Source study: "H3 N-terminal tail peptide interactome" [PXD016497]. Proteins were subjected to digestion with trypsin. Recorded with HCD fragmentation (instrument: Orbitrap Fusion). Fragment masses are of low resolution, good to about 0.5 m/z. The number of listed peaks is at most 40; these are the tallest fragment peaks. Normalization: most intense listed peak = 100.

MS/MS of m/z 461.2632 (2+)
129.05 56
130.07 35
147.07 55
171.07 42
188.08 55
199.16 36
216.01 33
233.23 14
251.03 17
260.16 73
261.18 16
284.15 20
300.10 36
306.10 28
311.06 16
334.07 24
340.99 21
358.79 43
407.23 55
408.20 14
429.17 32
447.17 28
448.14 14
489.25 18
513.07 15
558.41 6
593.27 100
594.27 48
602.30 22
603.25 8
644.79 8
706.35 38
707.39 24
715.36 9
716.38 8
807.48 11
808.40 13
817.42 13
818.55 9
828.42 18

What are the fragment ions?
147.07: y1; 260.16: y2; 407.23: y3; 593.27: y4; 706.35: y5; 807.48: y6; 216.01: b2; 129.05: y1-H2O; 311.06: b3-H2O; 188.08: a2; 408.20: y3 isotope; 594.27: y4 isotope

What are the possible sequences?
NTIWFLK (confidence 99%)

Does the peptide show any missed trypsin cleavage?
No, none.

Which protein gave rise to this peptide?
Dehydrogenase/reductase (SDR family) member 12 L homeolog (dhrs12.L, Q66J66), residues 6 to 12 (shared; other genes: 1).

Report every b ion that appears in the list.
b2.